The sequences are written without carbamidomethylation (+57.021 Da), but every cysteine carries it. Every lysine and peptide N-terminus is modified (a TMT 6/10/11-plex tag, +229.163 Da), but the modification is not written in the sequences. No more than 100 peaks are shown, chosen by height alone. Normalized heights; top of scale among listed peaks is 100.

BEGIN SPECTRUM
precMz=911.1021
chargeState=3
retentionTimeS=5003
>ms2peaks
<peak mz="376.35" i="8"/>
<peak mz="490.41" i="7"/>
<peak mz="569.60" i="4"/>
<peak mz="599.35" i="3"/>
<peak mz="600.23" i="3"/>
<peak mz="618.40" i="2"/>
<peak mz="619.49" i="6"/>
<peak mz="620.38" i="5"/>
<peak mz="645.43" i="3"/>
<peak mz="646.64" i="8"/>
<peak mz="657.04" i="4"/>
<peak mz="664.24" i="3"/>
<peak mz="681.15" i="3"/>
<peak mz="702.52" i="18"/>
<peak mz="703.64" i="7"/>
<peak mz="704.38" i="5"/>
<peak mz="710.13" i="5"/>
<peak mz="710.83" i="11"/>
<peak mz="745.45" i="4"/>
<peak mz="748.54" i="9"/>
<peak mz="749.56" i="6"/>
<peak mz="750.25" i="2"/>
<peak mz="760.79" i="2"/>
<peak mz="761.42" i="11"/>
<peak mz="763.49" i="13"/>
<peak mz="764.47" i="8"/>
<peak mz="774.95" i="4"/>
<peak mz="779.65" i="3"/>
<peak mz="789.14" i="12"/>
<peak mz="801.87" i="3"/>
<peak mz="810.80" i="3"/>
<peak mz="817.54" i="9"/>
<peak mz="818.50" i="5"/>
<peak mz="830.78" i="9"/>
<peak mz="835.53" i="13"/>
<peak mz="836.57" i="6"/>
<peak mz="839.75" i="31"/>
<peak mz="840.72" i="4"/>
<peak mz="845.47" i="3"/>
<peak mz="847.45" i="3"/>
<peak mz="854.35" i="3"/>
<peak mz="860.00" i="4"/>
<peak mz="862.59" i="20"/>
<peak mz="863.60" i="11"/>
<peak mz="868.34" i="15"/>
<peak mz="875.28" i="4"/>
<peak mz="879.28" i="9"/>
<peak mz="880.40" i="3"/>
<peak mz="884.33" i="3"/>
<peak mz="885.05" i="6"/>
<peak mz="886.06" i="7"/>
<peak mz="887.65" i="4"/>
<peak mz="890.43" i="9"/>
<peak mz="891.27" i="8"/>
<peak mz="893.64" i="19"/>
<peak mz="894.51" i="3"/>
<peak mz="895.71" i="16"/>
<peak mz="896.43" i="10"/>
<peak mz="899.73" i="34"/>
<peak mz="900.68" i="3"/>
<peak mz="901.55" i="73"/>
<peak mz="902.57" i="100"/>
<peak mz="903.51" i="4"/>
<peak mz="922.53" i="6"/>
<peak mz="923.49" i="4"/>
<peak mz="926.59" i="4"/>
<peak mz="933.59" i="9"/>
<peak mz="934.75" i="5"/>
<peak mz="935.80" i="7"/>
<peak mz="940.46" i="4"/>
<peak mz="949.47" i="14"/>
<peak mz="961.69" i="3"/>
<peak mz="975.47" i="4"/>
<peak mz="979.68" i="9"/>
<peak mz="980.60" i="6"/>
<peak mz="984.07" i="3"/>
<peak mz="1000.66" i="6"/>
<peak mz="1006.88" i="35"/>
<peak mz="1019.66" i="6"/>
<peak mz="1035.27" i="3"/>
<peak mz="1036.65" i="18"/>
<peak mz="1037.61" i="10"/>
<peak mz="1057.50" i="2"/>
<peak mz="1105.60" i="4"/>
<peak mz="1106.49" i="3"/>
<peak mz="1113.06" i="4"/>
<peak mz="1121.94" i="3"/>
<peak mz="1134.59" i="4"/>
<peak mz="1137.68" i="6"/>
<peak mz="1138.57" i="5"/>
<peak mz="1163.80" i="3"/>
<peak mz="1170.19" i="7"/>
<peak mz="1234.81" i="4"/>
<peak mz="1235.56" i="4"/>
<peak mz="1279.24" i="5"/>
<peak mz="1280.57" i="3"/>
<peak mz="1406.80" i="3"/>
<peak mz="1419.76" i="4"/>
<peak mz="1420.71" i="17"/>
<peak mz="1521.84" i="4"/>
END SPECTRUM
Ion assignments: 376.35 y1 +K, 490.41 y2 +N, 619.49 y3 +E, 748.54 y4 +E, 835.53 y5 +S, 922.53 y6 +S, 979.68 y7 +G, 1036.65 y8 +G, 1137.68 y9 +T, 899.73 y16 2+, 763.49 b5, 862.59 b6 +V, 933.59 b7 +A, 1105.60 b9 +GD, 1234.81 b10 +E, 646.64 b11 2+ +G, 1406.80 b12 +S(fo), 817.54 y5-H2O, 745.45 b5-H2O, 789.14 b14-H2O 2+, 839.75 b15-H2O 2+, 896.43 b17-H2O 2+, 764.47 b5 iso1, 836.57 y5 iso1, 863.60 b6 iso1, 923.49 y6 iso1, 934.75 b7 iso1, 980.60 y7 iso1, 1037.61 y8 iso1, 1138.57 y9 iso1
Proposed peptides:
#1 ADFTVVAGDEGS(fo)STTGGSSEENK	0.65
#2 ADFTVVAGDEGSS(fo)TTGGSSEENK	0.15
#3 ADFTVVAGDEGSST(fo)TGGSSEENK	0.10
Positional isomers that this scan does not fully resolve.
Source protein: DNA ligase 3 (LIG3, P49916) | Taxon: Homo sapiens | Precursor neutral mass: 2730.284 Da

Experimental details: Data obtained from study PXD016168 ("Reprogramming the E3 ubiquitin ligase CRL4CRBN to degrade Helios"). This sample is of Homo sapiens origin. Sample conditions: run type: fraction series; strain: Jurkat; material: cells; health: T-cell acute lymphoblastic leukemia cell line; time: 4 hours; tmt channels: vehicle (DMSO) x3, ALV1 1 µM, ALV2 1 µM; fraction: 18. Digestion was done with trypsin. The mass spectrometer used was Orbitrap Fusion Lumos, with CID as the fragmentation method. Expect fragment mass errors of up to 0.5 m/z.